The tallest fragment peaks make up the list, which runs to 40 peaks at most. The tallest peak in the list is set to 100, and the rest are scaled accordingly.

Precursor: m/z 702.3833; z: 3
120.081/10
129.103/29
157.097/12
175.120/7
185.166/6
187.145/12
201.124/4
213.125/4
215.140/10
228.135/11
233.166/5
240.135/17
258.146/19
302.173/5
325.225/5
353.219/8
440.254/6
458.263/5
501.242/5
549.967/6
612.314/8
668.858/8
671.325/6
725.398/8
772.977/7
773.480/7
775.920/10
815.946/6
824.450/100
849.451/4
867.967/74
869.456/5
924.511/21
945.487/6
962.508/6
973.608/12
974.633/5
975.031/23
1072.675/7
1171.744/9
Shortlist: {"GVTLSPTLLFNPEEYRIR": "90%"}
Formula: C96H153N25O28
Theoretical neutral mass: 2104.1317 Da
Backbone bonds with an ion: 10 of 17
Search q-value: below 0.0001
From protein: AhpF family protein/thioredoxin reductase (DVU_0283, Q72FD1)
Position in protein: 180-197
Observed mass: 2104.128 Da
What each peak is:
120.081/10 imm. F
129.103/29 a2
157.097/12 b2
175.120/7 y1
185.166/6 ?
187.145/12 internal TL-CO
201.124/4 internal VT
213.125/4 ?
215.140/10 internal TL
228.135/11 ?
233.166/5 ?
240.135/17 b3-H2O
258.146/19 b3
302.173/5 internal TLS
325.225/5 ?
353.219/8 b4-H2O
440.254/6 b5-H2O
458.263/5 b5
501.242/5 ?
549.967/6 ?
612.314/8 y9²⁺
668.858/8 y10²⁺
671.325/6 ?
725.398/8 y11²⁺
772.977/7 ?
773.480/7 ?
775.920/10 y12²⁺
815.946/6 ?
824.450/100 y13²⁺
849.451/4 ?
867.967/74 y14²⁺
869.456/5 ?
924.511/21 y15²⁺
945.487/6 y7-NH3
962.508/6 y7
973.608/12 ?
974.633/5 ?
975.031/23 y16²⁺
1072.675/7 ?
1171.744/9 ?

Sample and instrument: Species in the dataset: Nitratidesulfovibrio vulgaris str. Hildenborough and Methanococcus maripaludis S2. Sample conditions: material: whole cells; medium: CCMA medium, anaerobic, 37 °C; time: stationary phase. The digest was prepared with trypsin. Which instrument and fragmentation? Orbitrap Exploris 480 and HCD.